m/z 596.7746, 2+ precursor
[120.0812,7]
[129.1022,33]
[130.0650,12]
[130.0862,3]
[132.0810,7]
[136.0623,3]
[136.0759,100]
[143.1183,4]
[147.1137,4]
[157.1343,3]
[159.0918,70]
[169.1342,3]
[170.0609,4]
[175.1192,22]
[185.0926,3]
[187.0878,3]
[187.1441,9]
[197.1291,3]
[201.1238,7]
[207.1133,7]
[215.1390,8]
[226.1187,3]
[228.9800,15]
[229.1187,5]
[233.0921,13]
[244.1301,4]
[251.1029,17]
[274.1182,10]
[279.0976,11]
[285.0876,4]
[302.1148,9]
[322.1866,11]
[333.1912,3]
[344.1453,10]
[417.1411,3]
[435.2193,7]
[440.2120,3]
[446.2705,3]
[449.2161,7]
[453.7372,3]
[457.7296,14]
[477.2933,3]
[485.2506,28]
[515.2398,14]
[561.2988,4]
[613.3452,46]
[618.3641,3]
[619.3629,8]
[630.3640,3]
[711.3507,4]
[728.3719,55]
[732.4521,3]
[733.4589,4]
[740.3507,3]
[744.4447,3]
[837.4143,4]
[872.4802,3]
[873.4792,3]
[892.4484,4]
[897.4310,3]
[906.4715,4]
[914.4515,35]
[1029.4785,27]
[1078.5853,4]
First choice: YDWDKYFR, very high, 99%
PTMs: none; Elemental formula: C58H73N13O15; Calculated monoisotopic mass: 1191.5349 Da; Precursor error: -0.2 ppm; Explained intensity: 68%; Bond coverage: 7 of 7; Order not shown by the fragments: none
Ions assigned: imm(F) = 120.08, imm(Y) = 136.08, imm(W) = 159.09, y1 = 175.12, DK internal = 244.13, a2 = 251.10, DW-28 internal = 274.12, b2 = 279.10, DW internal = 302.11, y2 = 322.19, DWD internal = 417.14, y6-17^2+ = 449.22, y6^2+ = 457.73, y3 = 485.25, y7^2+ = 515.24, y4 = 613.35, y5-17 = 711.35, y5 = 728.37, y6-17 = 897.43, y6 = 914.45, y7 = 1029.48

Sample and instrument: Recorded for this sample: organism: Metallosphaera javensis; material: whole cells; treatment: none (host monoculture). Proteolysis: trypsin. Acquired on Orbitrap Exploris 480 with HCD.